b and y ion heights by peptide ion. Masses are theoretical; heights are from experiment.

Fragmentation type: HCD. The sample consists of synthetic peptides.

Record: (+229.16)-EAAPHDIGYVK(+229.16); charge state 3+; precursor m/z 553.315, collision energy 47
501.287 100 "b3"; 430.250 39 "b2"; 376.276 19 "y1"; 425.716 16 "b6^2"; 359.213 13 "b1"; 475.344 10 "y2"; 598.340 10 "b4"; 695.429 9 "y4";
368.203 8 "b5^2"; 638.407 3 "y3"; 808.513 2 "y5"

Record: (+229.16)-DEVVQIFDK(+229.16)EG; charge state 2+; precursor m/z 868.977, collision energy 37
562.340 100 "y3"; 474.240 92 "b2"; 573.308 85 "b3"; 800.435 83 "b5"; 672.377 65 "b4"; 824.435 48 "y5"; 345.197 41 "b1"; 913.519 34 "b6";
1175.615 31 "b8"; 937.519 29 "y6"; 677.367 24 "y4"; 1164.646 24 "y8"; 1065.578 23 "y7"; 831.461 12 "b10^2"; 1060.588 11 "b7"; 766.940 9 "b9^2";
1263.715 9 "y9"; 1392.757 8 "y10"

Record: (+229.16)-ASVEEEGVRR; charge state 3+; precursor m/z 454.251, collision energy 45
388.239 100 "b2"; 175.119 96 "y1"; 487.308 52 "b3"; 616.350 41 "b4"; 301.207 31 "b1"; 244.159 25 "y4^2"; 308.680 16 "y5^2"; 745.393 12 "y6";
373.201 8 "y6^2"; 530.773 8 "y9^2"; 874.436 5 "y7"; 437.723 4 "y7^2"; 931.457 4 "b7"; 166.114 2 "y2^2"; 593.817 2 "b9^2"

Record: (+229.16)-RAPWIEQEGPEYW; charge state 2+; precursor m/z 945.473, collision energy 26
761.896 100 "b11^2"; 843.428 98 "b12^2"; 620.338 25 "b8^2"; 368.160 19 "y2"; 651.277 15 "y5"; 982.567 14 "b6"; 853.525 13 "b5"; 386.271 12 "b1";
457.308 12 "b2"; 594.256 12 "y4"; 1239.668 11 "b8"; 648.849 9 "b9^2"; 740.440 6 "b4"; 908.378 6 "y7"; 1110.626 6 "b7"; 1296.690 6 "b9";
205.097 5 "y1"; 697.375 4 "b10^2"; 491.787 3 "b6^2"; 555.817 3 "b7^2"; 780.320 3 "y6"; 1037.421 2 "y8"; 1433.637 2 "y11"; 1150.505 1 "y9"

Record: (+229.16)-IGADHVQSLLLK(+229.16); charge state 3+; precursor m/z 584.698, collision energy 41
586.340 100 "b4"; 362.203 52 "b5^2"; 376.276 30 "y1"; 489.360 30 "y2"; 723.399 25 "b5"; 602.444 20 "y3"; 802.560 13 "y5"; 411.737 10 "b6^2";
475.766 9 "b7^2"; 715.528 8 "y4"; 343.254 6 "b1"; 471.313 6 "b3"; 930.619 6 "y6"; 822.467 4 "b6"; 400.276 2 "b2"

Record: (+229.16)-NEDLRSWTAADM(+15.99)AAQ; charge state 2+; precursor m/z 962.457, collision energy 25
744.868 100 "b11^2"; 889.422 69 "b14^2"; 588.283 56 "b3"; 853.904 30 "b13^2"; 1336.631 16 "y12"; 818.385 15 "b12^2"; 147.076 7 "y1"; 218.114 6 "y2";
473.256 6 "b2"; 687.354 6 "b10^2"; 436.186 5 "y4"; 1488.728 5 "b11"; 344.213 4 "b1"; 289.151 3 "y3"; 616.317 3 "b8^2"; 651.836 3 "b9^2";
944.500 3 "b6"; 1130.579 3 "b7"; 1231.627 3 "b8"; 551.213 2 "y5"; 693.287 2 "y7"; 701.367 2 "b4"; 794.335 2 "y8"; 1302.664 2 "b9";
1373.701 2 "b10"; 622.250 1 "y6"; 980.414 1 "y9"; 1451.658 1 "y13"

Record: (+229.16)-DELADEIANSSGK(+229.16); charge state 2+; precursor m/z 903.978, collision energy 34
773.388 100 "b5"; 902.430 72 "b6"; 792.441 70 "y6"; 474.240 65 "b2"; 345.197 53 "b1"; 1015.515 51 "b7"; 1034.568 46 "y8"; 721.404 44 "y5";
658.361 42 "b4"; 587.324 39 "b3"; 520.329 33 "y3"; 905.525 33 "y7"; 376.276 32 "y1"; 433.297 32 "y2"; 1086.552 30 "b8"; 1149.595 30 "y9";
607.361 28 "y4"; 1220.632 26 "y10"; 1200.595 11 "b9"; 1287.627 11 "b10"; 1333.716 9 "y11"

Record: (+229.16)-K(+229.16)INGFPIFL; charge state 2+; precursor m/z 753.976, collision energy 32
509.826 100 "b5^2"; 614.895 94 "b7^2"; 558.352 31 "b6^2"; 688.429 25 "b8^2"; 279.170 21 "y2"; 1018.645 21 "b5"; 489.307 15 "y4"; 436.292 9 "b4^2";
587.428 5 "b1"; 871.577 4 "b4"; 1228.782 4 "b7"; 814.555 3 "b3"; 700.512 2 "b2"